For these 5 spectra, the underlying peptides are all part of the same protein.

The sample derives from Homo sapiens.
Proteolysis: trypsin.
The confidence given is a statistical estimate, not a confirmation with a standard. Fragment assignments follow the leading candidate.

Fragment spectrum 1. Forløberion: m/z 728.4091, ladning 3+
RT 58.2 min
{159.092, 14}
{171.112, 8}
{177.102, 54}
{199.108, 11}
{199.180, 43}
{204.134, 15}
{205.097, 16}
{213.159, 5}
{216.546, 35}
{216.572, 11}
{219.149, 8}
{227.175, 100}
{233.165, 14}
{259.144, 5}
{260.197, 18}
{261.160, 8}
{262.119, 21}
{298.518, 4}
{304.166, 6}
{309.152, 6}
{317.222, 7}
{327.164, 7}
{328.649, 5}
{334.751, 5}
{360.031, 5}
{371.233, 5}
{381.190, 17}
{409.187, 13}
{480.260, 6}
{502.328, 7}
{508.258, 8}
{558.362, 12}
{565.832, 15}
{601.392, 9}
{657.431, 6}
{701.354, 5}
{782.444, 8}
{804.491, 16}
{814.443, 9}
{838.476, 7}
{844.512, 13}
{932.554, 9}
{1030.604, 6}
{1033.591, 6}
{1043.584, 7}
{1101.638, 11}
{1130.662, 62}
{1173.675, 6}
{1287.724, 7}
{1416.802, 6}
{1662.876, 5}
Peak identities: a2 (177.102), b2 (205.097), y2 (260.197), b3 (262.119), GFV internal (304.166), y3-H2O (371.233), a4 (381.190), b4 (409.187), a5 (480.260), y4 (502.328), b5 (508.258), y5 (601.392), y15²⁺ (838.476), y7 (844.512), y9 (1030.604), y10 (1101.638), y12 (1287.724)
Shortlist:
  GFGFVLFKDAASVDKVLELK (very high, 99%)
Looks chimeric with: ILVPTQFVGAIIGK [z=2] - y2 (204.134), b2 (227.175), y6 (558.362), y7 (657.431), y9 (932.554), y11 (1130.662)

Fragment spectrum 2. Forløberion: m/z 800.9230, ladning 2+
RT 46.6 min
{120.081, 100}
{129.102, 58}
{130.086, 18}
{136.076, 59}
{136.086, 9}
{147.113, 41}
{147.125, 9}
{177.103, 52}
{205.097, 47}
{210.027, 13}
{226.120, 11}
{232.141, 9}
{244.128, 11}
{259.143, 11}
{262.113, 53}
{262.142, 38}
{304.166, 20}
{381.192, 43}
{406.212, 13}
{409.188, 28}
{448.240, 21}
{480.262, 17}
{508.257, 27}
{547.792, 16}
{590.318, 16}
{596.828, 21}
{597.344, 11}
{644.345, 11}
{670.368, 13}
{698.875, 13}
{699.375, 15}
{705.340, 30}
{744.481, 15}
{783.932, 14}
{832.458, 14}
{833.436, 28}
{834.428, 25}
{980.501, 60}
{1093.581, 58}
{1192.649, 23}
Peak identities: immonium F (120.081), y1-H2O (129.102), y1-NH3 (130.086), y1 (147.113), a2 (177.103), b2 (205.097), y2-H2O (244.128), y2 (262.142), GFV internal (304.166), a4 (381.192), b4 (409.188), y4 (448.240), a5 (480.262), b5 (508.257), y6 (590.318), y11²⁺ (596.828), b13²⁺ (670.368), y13²⁺ (698.875), y13²⁺ isotope (699.375), y7 (705.340), y8 (833.436), y9 (980.501), y10 (1093.581), y11 (1192.649)
Shortlist:
  GFGFVLFKDAASVDK (very high, 99%)

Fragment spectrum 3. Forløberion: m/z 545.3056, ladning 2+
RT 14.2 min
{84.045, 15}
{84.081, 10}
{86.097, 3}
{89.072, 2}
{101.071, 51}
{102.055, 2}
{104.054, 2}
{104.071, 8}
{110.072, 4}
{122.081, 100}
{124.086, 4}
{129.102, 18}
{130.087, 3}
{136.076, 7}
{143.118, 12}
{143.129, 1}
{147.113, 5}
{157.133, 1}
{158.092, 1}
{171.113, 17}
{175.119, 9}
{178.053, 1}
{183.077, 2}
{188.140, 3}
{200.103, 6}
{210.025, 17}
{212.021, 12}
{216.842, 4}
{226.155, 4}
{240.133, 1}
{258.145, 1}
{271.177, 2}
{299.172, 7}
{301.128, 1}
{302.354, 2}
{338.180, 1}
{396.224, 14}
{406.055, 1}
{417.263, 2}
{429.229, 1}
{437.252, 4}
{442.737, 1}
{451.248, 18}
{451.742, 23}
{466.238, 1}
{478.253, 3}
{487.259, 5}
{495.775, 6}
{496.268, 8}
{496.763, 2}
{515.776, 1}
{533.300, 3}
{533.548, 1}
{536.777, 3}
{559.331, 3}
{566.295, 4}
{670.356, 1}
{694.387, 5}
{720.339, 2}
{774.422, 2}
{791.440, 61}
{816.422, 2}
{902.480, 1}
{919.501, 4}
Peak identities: immonium E-H2O (84.045), immonium K-NH3 (84.081), immonium Q (101.071), immonium E (102.055), immonium Y (136.076), a2 (143.118), y1-NH3 (158.092), b2 (171.113), y1 (175.119), a3 (271.177), b3 (299.172), y2 (338.180), b4 (396.224), y3 (437.252), y7-H2O²⁺ (451.248), y7-NH3²⁺ (451.742), y8-NH3²⁺ (487.259), y8²⁺ (495.775), y4 (566.295), y5 (694.387), y6-NH3 (774.422), y6 (791.440), y7-NH3 (902.480), y7 (919.501)
Shortlist:
  VAQPKEVYR (very high, 99%)

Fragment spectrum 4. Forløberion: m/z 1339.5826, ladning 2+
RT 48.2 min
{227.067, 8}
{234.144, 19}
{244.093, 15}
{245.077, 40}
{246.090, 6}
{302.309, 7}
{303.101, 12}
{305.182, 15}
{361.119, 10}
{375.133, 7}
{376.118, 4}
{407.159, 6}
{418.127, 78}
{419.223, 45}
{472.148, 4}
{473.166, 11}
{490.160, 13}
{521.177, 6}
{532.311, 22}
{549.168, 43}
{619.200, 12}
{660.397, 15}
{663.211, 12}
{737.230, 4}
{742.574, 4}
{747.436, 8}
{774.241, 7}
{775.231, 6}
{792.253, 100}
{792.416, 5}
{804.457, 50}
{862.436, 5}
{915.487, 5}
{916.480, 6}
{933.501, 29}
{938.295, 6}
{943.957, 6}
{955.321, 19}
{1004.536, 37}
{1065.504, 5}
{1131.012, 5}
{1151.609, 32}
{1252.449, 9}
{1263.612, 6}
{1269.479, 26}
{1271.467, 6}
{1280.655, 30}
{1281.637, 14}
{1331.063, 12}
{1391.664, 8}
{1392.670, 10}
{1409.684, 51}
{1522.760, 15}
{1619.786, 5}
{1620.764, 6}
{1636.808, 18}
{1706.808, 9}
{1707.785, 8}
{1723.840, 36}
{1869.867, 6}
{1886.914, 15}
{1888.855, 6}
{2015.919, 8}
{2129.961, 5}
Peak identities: ED-H2O internal (227.067), y2 (234.144), NE internal (244.093), ED internal (245.077), MN internal (246.090), b2 (303.101), y3 (305.182), DMN internal (361.119), MNE internal (375.133), EDM internal (376.118), NEY internal (407.159), b3 (418.127), y4 (419.223), EDMN internal (490.160), y5 (532.311), b4 (549.168), y6 (660.397), b5 (663.211), y7 (747.436), b6-H2O (774.241), b6-NH3 (775.231), b6 (792.253), y8 (804.457), y16²⁺ (862.436), y9-H2O (915.487), y9-NH3 (916.480), y9 (933.501), b7-NH3 (938.295), y17²⁺ (943.957), b7 (955.321), y10 (1004.536), y19²⁺ (1065.504), y20²⁺ (1131.012), y11 (1151.609), b10-NH3 (1252.449), y12-NH3 (1263.612), b10 (1269.479), y12 (1280.655), precursor-NH3²⁺ (1331.063), y13-H2O (1391.664), y13-NH3 (1392.670), y13 (1409.684), y14 (1522.760), y15-NH3 (1619.786), y15 (1636.808), y16-NH3 (1706.808), y16 (1723.840), y17-NH3 (1869.867), y17 (1886.914), y19 (2129.961)
Shortlist:
  [Acetyl]-MEDMNEYSNIEEFAEGSKINASK (very high, 99%)

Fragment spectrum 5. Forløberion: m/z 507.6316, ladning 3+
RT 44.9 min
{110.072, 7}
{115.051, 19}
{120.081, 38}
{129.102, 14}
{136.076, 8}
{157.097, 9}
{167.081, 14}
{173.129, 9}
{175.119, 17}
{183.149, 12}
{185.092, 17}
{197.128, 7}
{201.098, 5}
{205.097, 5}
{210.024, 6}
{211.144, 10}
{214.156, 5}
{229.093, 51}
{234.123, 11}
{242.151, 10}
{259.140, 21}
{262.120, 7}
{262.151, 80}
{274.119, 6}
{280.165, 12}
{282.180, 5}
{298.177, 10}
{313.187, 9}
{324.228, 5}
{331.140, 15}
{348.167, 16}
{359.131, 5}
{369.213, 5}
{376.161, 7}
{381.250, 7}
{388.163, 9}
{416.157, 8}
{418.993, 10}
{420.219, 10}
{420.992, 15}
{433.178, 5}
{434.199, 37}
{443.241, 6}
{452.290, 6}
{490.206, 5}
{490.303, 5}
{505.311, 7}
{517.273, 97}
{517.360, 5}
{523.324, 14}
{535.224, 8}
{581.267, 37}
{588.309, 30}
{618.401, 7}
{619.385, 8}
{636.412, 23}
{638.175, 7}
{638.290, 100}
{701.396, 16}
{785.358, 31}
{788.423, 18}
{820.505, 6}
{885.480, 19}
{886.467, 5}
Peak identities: y1 (175.119), a2 (214.156), b2 (242.151), y5²⁺ (259.140), LPS-H2O internal (280.165), LAP internal (282.180), LPS internal (298.177), b3 (313.187), PLL internal (324.228), PSLA internal (369.213), y4 (420.219), y9²⁺ (443.241), b5-H2O (505.311), y5 (517.273), b5 (523.324), y6 (588.309), b6-H2O (618.401), b6-NH3 (619.385), b6 (636.412), y7 (701.396), y8 (788.423), y9 (885.480)
Shortlist:
  QLAPLLPSLAPSSAR (very high, 99%)
Looks chimeric with: GGNFGFGDSR [z=2] - b2 (115.051), b3 (229.093), y2 (262.151), b4 (376.161), y4 (434.199), y5 (581.267), y6 (638.290), y7 (785.358)

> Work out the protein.
Heterogeneous nuclear ribonucleoprotein D-like (HNRNPDL, O14979).

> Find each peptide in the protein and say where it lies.
QLAPLLPSLAPSSAR (37-51), MEDMNEYSNIEEFAEGSKINASK (120-142), GFGFVLFKDAASVDK (190-204), GFGFVLFKDAASVDKVLELK (190-209), VAQPKEVYR (307-315).

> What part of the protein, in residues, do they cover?
Residues covered: 67; residues in the protein: 420; coverage: 16%.